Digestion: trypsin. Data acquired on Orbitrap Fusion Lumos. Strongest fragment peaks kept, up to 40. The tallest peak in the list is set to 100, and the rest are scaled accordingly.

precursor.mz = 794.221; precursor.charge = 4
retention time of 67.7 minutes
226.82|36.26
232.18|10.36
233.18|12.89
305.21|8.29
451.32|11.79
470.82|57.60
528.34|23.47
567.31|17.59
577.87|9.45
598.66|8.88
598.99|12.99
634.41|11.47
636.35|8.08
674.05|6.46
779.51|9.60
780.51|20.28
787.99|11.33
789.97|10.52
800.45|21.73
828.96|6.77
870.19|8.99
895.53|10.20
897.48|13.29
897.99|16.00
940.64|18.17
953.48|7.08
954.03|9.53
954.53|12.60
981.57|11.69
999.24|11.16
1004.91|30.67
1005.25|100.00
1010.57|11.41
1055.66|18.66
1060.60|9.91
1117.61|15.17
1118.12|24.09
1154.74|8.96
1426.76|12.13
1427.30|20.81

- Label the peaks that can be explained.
  cleaved tag 305.21 | y1 451.32 | y3^2 470.82 | y4^2 528.34 | b2 567.31 | y5^2 577.87 | b11^3 598.66 | b11^3 isotope 598.99 | y6^2 634.41 | b12^3 636.35 | b13^3 674.05 | y9^2 787.99 | precursor-NH3^4 789.97 | b9^2 800.45 | b10^2 828.96 | b11^2 897.48 | b11^2 isotope 897.99 | y3 940.64 | b6 953.48 | b12^2 954.03 | b12^2 isotope 954.53 | b13^2 1010.57 | y4 1055.66 | b15^2 1117.61 | b15^2 isotope 1118.12 | y5 1154.74

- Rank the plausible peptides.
  [TMTpro]-FDGTVEVK[TMTpro]DGHLIVN[Deamidated]GK[TMTpro]K[TMTpro] (0.99)

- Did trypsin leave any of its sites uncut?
  2, after K8 and K17.

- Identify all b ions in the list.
  b2, b6, b9, b10, b11, b12, b13 and b15.

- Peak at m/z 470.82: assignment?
  The signal at m/z 470.82 is annotated y3^2: the last 3 residues (GKK), charge 2+.